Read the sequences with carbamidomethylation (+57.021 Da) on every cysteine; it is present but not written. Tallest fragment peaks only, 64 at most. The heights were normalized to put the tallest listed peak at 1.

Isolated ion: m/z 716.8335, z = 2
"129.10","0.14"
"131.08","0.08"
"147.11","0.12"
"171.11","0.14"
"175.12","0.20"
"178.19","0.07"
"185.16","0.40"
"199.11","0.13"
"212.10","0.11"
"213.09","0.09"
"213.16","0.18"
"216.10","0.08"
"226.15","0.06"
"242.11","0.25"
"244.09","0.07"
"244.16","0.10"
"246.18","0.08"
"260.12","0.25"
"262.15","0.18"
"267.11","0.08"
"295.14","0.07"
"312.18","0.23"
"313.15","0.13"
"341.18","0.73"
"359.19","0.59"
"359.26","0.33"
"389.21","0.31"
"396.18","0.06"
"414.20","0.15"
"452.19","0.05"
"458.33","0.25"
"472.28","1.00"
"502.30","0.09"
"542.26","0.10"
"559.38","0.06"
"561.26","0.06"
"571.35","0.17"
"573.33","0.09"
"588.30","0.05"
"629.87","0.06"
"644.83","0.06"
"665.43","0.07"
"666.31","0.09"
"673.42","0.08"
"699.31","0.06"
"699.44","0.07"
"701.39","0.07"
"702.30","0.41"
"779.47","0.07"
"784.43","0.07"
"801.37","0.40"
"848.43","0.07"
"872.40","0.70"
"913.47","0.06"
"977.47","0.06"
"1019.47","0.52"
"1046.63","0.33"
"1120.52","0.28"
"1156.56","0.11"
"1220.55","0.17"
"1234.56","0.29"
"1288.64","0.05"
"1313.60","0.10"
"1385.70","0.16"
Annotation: 175.12 -> y1+ +R, 312.18 -> y2+ +H, 542.26 -> y4+ +TE, 702.30 -> y5+ +C, 801.37 -> y6+ +V, 872.40 -> y7+ +A, 1019.47 -> y8+ +F, 1120.52 -> y9+ +T, 1234.56 -> y10+ +N, 666.31 -> y11++ +P, 199.11 -> b2+ +TP, 313.15 -> b3+ +N, 414.20 -> b4+ +T, 561.26 -> b5+ +F, 1313.60 -> y11-H2O+, 295.14 -> b3-H2O+, 396.18 -> b4-H2O+, 171.11 -> a2+
Assignment: TPNTFAVCTEHR
Reliability: high
Theoretical neutral mass: 1431.6565 Da; Cleavages seen: 10 of 11; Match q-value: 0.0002; Measured neutral mass: 1431.652 Da

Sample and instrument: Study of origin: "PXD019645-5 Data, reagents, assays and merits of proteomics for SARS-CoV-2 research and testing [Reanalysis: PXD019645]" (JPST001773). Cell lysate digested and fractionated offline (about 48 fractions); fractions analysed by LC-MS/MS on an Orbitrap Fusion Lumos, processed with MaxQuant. Proteolysis was carried out with trypsin. Instrument | Orbitrap Fusion Lumos.